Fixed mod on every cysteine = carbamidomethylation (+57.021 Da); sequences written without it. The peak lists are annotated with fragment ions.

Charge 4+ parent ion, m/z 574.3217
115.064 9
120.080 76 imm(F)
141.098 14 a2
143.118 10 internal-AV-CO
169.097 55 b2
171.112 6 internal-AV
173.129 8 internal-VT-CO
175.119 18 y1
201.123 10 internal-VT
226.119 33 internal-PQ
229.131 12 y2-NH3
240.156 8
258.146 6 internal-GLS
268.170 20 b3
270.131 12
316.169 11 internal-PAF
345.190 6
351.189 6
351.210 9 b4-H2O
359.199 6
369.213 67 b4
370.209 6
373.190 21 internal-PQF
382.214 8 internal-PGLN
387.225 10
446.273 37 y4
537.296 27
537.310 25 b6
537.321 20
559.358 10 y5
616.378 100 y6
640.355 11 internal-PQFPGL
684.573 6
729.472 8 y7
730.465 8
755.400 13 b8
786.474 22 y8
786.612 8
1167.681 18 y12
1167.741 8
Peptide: (+26.02)-AAVTPAFAPQFPGLNGLGLSIAR 45%; alternatively (+26.02)-AAVTPAFAPQFPGLNGLGLSLAR 45%
Mass alone cannot separate the I and L versions.

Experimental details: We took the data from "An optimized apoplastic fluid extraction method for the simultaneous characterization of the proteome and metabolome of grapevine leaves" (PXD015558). Origin (species): Vitis vinifera. Sample details: material: leaf apoplastic fluid; extract: apoplastic proteins, methanol/ammonium acetate precipitated, in-gel trypsin digest. For digestion, trypsin was used. Measurements were performed with TripleTOF 6600 as the instrument.